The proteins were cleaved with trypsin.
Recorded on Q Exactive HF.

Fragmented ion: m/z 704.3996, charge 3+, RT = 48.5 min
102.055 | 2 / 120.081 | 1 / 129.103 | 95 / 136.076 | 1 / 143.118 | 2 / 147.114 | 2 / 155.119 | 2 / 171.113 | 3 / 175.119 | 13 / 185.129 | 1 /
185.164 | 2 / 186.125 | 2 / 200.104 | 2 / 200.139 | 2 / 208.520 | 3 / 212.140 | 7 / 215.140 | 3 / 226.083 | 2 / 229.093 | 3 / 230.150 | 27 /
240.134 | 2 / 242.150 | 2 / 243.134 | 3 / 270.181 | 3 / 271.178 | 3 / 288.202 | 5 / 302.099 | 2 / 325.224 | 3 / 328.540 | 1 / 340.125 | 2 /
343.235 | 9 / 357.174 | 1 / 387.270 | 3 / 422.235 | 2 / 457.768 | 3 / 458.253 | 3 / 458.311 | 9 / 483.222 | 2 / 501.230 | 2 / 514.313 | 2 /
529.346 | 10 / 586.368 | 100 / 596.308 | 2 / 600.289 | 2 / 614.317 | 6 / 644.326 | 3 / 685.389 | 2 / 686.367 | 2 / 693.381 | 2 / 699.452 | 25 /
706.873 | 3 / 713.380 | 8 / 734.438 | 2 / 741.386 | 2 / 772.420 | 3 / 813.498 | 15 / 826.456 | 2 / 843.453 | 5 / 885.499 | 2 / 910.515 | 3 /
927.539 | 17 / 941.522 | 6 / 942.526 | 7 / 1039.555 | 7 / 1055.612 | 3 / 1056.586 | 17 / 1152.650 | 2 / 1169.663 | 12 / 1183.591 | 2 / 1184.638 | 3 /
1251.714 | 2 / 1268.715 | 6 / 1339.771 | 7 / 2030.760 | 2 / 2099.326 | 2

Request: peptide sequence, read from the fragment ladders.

The 3+ precursor at m/z 704.3996 corresponds to a neutral mass of 2110.177 Da.

From a start of water plus a proton (19.018), the y ions read from the C-terminal end:
y1 175.119: +156.101 = R
y2 288.202: +113.083 = L/I
y3 387.270: +99.068 = V
y4 458.311: +71.041 = A
y5 529.346: +71.035 = A
y6 586.368: +57.022 = G
y7 699.452: +113.084 = L/I
y8 813.498: +114.046 = N
y9 927.539: +114.041 = N
y10 1056.586: +129.047 = E
y11 1169.663: +113.077 = L/I
y13 1339.771: +170.108 = maybe A + V, or G + L/I; order not shown
Whole peptide (MH+) minus the last y ion: 771.41 = a stretch of undetermined residues

b series, read from the N-terminus, starting from a proton (1.007):
b2 230.150: +229.143 = maybe K + T; order not shown
b3 343.235: +113.085 = L/I
b ion 644.326: +301.091 = maybe D + W; order not shown
b ion 772.420: +128.094 = K
b ion 843.453: +71.033 = A
b ion 942.526: +99.073 = V
b ion 1055.612: +113.086 = L/I

Combined: (229.143 Da)L(301.091 Da)KAVLENNLGAAVLR. These steps give only the mass of each gap. Each L may be isoleucine.

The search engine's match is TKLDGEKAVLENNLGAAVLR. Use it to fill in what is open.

229.143: TK, 229.143 by calculation
301.091: DGE, 301.091 by calculation
Calculated mass 2110.175 Da; observed 2110.177 Da.

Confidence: confident, 99%
Peak assignments: 586.37 = y6; 230.15 = b2; 699.45 = y7; 927.54 = y9; 1056.59 = y10; 813.50 = y8; 175.12 = y1; 1169.66 = y11; 529.35 = y5; 343.24 = b3; 458.31 = y4; 942.53 = b9; 212.14 = b2-H2O; 1039.56 = y10-NH3; 1339.77 = y13; 941.52 = y18²⁺; 843.45 = b8; 288.20 = y2; 271.18 = y2-NH3; 1055.61 = b10; 243.13 = internal LE; 325.22 = b3-H2O; 387.27 = y3; 706.87 = b13²⁺; 644.33 = b6; 171.11 = internal AV; 215.14 = internal LE-CO; 229.09 = internal NN; 772.42 = b7; 910.52 = y9-NH3; 102.06 = immonium E; 1152.65 = y11-NH3; 734.44 = y14²⁺; 200.14 = internal KA; 1251.71 = y12-NH3; 200.10 = internal GAA; 302.10 = internal DGE; 143.12 = internal AV-CO; 422.24 = b8²⁺; 242.15 = internal LGA; 357.17 = internal LEN